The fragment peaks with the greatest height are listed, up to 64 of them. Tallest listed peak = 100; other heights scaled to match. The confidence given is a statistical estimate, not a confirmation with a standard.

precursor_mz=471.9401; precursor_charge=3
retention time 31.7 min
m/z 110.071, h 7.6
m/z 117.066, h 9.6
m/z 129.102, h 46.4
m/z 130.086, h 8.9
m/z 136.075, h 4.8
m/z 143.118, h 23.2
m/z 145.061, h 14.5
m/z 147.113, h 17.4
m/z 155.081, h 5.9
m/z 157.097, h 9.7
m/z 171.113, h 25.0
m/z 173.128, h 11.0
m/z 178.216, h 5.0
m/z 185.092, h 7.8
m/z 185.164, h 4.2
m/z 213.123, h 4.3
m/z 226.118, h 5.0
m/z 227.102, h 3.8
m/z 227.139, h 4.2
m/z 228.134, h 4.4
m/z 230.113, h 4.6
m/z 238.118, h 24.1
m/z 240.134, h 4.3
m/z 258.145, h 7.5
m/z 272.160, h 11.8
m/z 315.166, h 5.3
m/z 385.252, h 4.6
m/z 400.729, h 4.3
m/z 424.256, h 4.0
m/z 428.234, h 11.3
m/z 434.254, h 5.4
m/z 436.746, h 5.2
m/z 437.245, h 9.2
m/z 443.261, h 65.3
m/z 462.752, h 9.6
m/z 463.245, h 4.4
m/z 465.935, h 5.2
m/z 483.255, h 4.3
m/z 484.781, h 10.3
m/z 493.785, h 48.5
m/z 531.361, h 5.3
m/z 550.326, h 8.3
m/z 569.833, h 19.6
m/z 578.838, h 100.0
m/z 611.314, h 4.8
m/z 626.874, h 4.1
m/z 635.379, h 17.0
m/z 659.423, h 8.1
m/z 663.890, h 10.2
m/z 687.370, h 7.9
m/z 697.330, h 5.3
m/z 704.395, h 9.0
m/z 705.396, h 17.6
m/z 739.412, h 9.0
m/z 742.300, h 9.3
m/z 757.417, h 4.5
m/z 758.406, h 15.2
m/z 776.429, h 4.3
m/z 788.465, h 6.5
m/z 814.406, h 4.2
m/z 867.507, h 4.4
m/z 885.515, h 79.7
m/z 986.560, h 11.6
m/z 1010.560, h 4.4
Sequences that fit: {"SGLGLTPEQKQKK": "99%"}
Formula: C61H108N18O20
Monoisotopic mass: 1412.7987 Da
Mass error: -0.2 ppm
Matched intensity: 72%
From protein: Apoptosis-inducing factor 1, mitochondrial (AIFM1, O95831)
Protein's organism: Homo sapiens
Precursor neutral mass: 1412.798 Da
Order not shown by the fragments: K10-K12
Annotated peaks:
m/z 110.071, h 7.6, ann unknown
m/z 117.066, h 9.6, ann a_2
m/z 129.102, h 46.4, ann y_1-H2O
m/z 130.086, h 8.9, ann y_1-NH3
m/z 136.075, h 4.8, ann unknown
m/z 143.118, h 23.2, ann int GL-CO
m/z 145.061, h 14.5, ann b_2
m/z 147.113, h 17.4, ann y_1
m/z 155.081, h 5.9, ann unknown
m/z 157.097, h 9.7, ann unknown
m/z 171.113, h 25.0, ann int GL
m/z 173.128, h 11.0, ann unknown
m/z 178.216, h 5.0, ann unknown
m/z 185.092, h 7.8, ann unknown
m/z 185.164, h 4.2, ann unknown
m/z 213.123, h 4.3, ann unknown
m/z 226.118, h 5.0, ann unknown
m/z 227.102, h 3.8, ann int PE
m/z 227.139, h 4.2, ann unknown
m/z 228.134, h 4.4, ann int GLG
m/z 230.113, h 4.6, ann unknown
m/z 238.118, h 24.1, ann unknown
m/z 240.134, h 4.3, ann b_3-H2O
m/z 258.145, h 7.5, ann b_3
m/z 272.160, h 11.8, ann int GLT
m/z 315.166, h 5.3, ann b_4
m/z 385.252, h 4.6, ann unknown
m/z 400.729, h 4.3, ann unknown
m/z 424.256, h 4.0, ann unknown
m/z 428.234, h 11.3, ann unknown
m/z 434.254, h 5.4, ann y_7-H2O²⁺
m/z 436.746, h 5.2, ann unknown
m/z 437.245, h 9.2, ann unknown
m/z 443.261, h 65.3, ann y_7²⁺
m/z 462.752, h 9.6, ann unknown
m/z 463.245, h 4.4, ann unknown
m/z 465.935, h 5.2, ann precursor-H2O³⁺
m/z 483.255, h 4.3, ann int PEQK
m/z 484.781, h 10.3, ann y_8-H2O²⁺
m/z 493.785, h 48.5, ann y_8²⁺
m/z 531.361, h 5.3, ann y_4
m/z 550.326, h 8.3, ann y_9²⁺
m/z 569.833, h 19.6, ann y_10-H2O²⁺
m/z 578.838, h 100.0, ann y_10²⁺
m/z 611.314, h 4.8, ann int PEQKQ
m/z 626.874, h 4.1, ann unknown
m/z 635.379, h 17.0, ann y_11²⁺
m/z 659.423, h 8.1, ann y_5
m/z 663.890, h 10.2, ann y_12²⁺
m/z 687.370, h 7.9, ann unknown
m/z 697.330, h 5.3, ann unknown
m/z 704.395, h 9.0, ann unknown
m/z 705.396, h 17.6, ann unknown
m/z 739.412, h 9.0, ann int PEQKQK
m/z 742.300, h 9.3, ann unknown
m/z 757.417, h 4.5, ann unknown
m/z 758.406, h 15.2, ann unknown
m/z 776.429, h 4.3, ann unknown
m/z 788.465, h 6.5, ann y_6
m/z 814.406, h 4.2, ann unknown
m/z 867.507, h 4.4, ann y_7-H2O
m/z 885.515, h 79.7, ann y_7
m/z 986.560, h 11.6, ann y_8
m/z 1010.560, h 4.4, ann unknown

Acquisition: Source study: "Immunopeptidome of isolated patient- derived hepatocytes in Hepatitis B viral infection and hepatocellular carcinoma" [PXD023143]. The biological material was derived from Homo sapiens. Experimental condition: extract: HLA-I bound peptides (immunoprecipitation). These are peptides measured without any protease digest. Note that the data were acquired on Orbitrap Fusion Lumos with HCD fragmentation.